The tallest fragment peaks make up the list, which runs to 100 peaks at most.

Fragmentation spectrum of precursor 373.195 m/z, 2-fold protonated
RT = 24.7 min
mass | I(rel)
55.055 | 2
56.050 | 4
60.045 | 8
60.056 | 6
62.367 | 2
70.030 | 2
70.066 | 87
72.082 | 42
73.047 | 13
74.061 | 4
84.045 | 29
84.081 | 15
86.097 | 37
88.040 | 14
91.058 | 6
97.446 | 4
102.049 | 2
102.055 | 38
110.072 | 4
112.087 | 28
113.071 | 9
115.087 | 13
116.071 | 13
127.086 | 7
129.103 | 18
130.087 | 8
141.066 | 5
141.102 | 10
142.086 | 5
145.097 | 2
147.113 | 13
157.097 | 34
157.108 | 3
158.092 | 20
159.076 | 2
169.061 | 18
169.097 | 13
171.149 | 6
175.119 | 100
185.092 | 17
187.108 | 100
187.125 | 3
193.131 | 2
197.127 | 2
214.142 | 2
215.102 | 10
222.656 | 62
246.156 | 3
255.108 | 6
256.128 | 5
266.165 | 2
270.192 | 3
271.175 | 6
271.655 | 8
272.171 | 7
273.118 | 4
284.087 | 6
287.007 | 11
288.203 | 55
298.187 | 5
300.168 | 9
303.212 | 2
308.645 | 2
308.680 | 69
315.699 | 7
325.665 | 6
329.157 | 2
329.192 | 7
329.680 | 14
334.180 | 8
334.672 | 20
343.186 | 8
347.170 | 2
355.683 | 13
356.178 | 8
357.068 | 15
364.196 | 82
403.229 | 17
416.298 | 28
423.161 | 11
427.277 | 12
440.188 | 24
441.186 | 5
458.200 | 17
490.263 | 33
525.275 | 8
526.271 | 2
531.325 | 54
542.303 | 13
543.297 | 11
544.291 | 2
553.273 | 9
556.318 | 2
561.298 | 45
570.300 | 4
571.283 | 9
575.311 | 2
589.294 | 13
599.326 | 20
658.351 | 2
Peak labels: {"y(1) +R": 175.119, "y(3) +ID": 403.229, "y(4) +S": 490.263, "y(5) +A": 561.298, "y(6) +P": 658.351, "y(6)++": 329.680, "b(2) +SP": 185.092, "b(3) +A": 256.128, "y(1)-H2O": 157.108, "y(1)-NH3": 158.092, "y(2)-NH3": 273.118, "a(1)": 60.045, "a(2)": 157.097, "Imm-P": 70.066, "Imm-L/I": 86.097, "Imm-D": 88.040, "Imm-R-NH3": 112.087}
What it could be:
- SPASIDR [0.95]
PTMs: none
Elemental formula: C30H52N10O12
Calculated monoisotopic mass: 744.3766 Da
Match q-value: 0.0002
Source protein: Signal-induced proliferation-associated 1-like protein 1 (Sipa1l1, Q8C0T5)
Protein positions: 1181-1187
Measured neutral mass: 744.375 Da
Order not shown by the fragments: I5-D6

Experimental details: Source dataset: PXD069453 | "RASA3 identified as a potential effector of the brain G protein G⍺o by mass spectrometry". The sample under study is from Mus musculus. Sample conditions: material: whole brain lysate immunoprecipitate; treatment: anti-Gαo IP, GDP; dose: 100 µM nucleotide; extract: gel plug in-gel tryptic digest. Enzyme used for proteolysis: trypsin. Fragment spectra were generated by HCD and measured on Q Exactive Plus.